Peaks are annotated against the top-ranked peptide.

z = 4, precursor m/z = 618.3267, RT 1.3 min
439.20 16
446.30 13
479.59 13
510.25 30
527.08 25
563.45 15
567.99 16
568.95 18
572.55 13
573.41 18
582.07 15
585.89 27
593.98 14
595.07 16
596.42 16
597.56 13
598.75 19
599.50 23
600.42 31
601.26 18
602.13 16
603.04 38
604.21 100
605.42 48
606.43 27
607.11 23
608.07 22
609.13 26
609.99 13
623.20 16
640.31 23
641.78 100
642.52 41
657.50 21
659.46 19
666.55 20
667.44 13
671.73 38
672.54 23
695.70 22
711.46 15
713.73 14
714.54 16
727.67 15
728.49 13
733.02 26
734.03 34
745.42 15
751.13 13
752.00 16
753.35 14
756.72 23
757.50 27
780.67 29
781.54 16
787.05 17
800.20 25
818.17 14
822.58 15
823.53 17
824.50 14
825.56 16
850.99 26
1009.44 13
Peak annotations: none made
Best match: no confident match

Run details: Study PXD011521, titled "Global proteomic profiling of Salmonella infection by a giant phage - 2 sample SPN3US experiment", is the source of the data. Digestion of the proteins employed trypsin. Instrument of acquisition: LTQ Orbitrap Velos. The fragment scans are low resolution (about ±0.5 m/z).